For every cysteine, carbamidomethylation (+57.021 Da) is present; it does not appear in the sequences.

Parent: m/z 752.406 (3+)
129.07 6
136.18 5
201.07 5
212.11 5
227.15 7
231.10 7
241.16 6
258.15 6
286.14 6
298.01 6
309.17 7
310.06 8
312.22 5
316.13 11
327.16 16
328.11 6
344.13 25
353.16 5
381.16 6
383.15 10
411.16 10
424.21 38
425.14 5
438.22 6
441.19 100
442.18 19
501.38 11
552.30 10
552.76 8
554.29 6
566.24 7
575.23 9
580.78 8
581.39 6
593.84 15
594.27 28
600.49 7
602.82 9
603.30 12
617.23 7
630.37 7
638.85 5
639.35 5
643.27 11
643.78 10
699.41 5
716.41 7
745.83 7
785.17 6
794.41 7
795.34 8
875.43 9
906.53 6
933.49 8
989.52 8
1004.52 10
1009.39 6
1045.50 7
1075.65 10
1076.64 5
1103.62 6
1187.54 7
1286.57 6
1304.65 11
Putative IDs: {"ADVPASNGVIHVIDTVIIPPNN": "90%"}
PTMs: none
Backbone bonds with an ion: 6 of 21
Protein: Beta-Ig-H3/fasciclin (Tery_3373, Q10Z49)
Residues: 173-194
Measured neutral mass: 2254.196 Da
Peak assignments: 344.13 -> y(3); 441.19 -> y(4); 554.29 -> y(5); 286.14 -> b(3); 383.15 -> b(4); 580.78 -> b(12) 2+; 327.16 -> y(3)-NH3; 424.21 -> y(4)-NH3; 794.41 -> b(9)-NH3; 906.53 -> b(10)-H2O; 258.15 -> a(3); 425.14 -> y(4)-NH3 iso1; 442.18 -> y(4) iso1

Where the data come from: Biological source: Trichodesmium erythraeum IMS101. Recorded for this sample: strain: IMS101. Proteins were subjected to digestion with trypsin. The spectra were recorded on Orbitrap Fusion. Fragments were measured at unit resolution, so match them within 0.5 m/z.